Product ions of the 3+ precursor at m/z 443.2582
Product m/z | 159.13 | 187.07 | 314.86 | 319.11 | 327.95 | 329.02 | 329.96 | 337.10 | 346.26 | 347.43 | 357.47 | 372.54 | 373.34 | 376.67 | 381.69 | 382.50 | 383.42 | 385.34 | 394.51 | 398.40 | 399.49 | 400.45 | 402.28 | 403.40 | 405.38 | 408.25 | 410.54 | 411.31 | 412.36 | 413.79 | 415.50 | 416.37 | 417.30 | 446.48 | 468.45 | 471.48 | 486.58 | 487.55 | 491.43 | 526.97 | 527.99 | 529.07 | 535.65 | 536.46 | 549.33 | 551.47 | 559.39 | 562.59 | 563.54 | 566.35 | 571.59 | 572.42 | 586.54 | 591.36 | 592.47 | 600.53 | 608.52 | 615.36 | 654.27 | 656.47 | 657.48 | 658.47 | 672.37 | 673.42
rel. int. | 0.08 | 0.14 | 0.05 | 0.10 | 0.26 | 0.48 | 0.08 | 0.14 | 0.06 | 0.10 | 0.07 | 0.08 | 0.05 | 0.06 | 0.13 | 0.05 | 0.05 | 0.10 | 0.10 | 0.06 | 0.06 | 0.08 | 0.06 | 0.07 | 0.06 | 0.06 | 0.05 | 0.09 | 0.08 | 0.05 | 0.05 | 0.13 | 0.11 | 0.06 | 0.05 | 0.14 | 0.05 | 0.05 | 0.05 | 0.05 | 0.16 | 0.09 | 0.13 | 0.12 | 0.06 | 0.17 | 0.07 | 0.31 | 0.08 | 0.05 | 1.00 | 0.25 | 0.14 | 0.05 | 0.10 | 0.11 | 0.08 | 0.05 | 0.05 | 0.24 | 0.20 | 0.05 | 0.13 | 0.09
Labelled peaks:
mz,ion
347.43,y3
559.39,y5
656.47,y6
329.02,y6++
571.59,y11++
187.07,b2
615.36,b6
672.37,b7
337.10,b7++
385.34,b8++
562.59,y11-H2O++
159.13,a2
Candidate sequences:
  DAAKQTGPIVISK: 0.99
Mods: none
Chemical formula: C58H102N16O19
Monoisotopic mass: 1326.7507 Da
Precursor mass error: +1.5 ppm
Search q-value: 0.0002

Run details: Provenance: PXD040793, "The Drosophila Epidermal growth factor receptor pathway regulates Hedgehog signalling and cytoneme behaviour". The sample under study is from Drosophila melanogaster. Experimental condition: material: whole larvae; genotype: act-Gal4, Gal80ts > UAS-Ihog-RFP; treatment: RFP-Trap pull-down of Ihog-RFP; time: 18 h transgene expression; extract: RFP-Trap immunoprecipitate. Cleavage enzyme: trypsin. Setup: LTQ Orbitrap Velos, CID. Fragment m/z values are accurate only to about 0.5.